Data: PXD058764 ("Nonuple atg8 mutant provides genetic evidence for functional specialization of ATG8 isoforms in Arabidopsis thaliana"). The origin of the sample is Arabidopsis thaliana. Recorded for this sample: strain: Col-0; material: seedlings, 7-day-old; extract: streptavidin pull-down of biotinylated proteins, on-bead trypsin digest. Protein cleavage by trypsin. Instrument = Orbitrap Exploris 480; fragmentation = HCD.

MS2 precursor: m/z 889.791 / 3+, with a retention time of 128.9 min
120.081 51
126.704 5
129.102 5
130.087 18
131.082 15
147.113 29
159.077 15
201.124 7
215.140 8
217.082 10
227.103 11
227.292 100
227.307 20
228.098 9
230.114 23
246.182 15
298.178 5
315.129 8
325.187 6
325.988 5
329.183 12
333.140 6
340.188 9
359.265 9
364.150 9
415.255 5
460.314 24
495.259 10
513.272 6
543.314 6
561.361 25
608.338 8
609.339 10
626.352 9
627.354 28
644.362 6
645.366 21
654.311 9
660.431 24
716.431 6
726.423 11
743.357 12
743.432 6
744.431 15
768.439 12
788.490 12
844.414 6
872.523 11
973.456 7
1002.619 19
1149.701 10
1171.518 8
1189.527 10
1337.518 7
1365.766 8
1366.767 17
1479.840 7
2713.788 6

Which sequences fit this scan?
SASSPELATEESISEFLTQVTTLVK
Estimated confidence: secure

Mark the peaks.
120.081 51 imm. F
126.704 5 ?
129.102 5 y1-H2O+
130.087 18 y1-NH3+
131.082 15 a2+
147.113 29 y1+
159.077 15 b2+
201.124 7 internal SI
215.140 8 internal LT
217.082 10 internal ES
227.103 11 internal PE
227.292 100 ?
227.307 20 ?
228.098 9 b3-H2O+
230.114 23 internal TQ
246.182 15 y2+
298.178 5 ?
315.129 8 b4-H2O+
325.187 6 ?
325.988 5 ?
329.183 12 internal TQV
333.140 6 b4+
340.188 9 internal PEL
359.265 9 y3+
364.150 9 internal SEF
415.255 5 internal VTTL
460.314 24 y4+
495.259 10 ?
513.272 6 ?
543.314 6 ?
561.361 25 y5+
608.338 8 ?
609.339 10 ?
626.352 9 ?
627.354 28 ?
644.362 6 ?
645.366 21 ?
654.311 9 b7-H2O+
660.431 24 y6+
716.431 6 ?
726.423 11 ?
743.357 12 b8+
743.432 6 ?
744.431 15 ?
768.439 12 ?
788.490 12 y7+
844.414 6 b9+
872.523 11 ?
973.456 7 b10+
1002.619 19 y9+
1149.701 10 y10+
1171.518 8 b12-H2O+
1189.527 10 b12+
1337.518 7 ?
1365.766 8 y12+
1366.767 17 ?
1479.840 7 ?
2713.788 6 ?

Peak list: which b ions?
b2, b4, b8, b9, b10 and b12.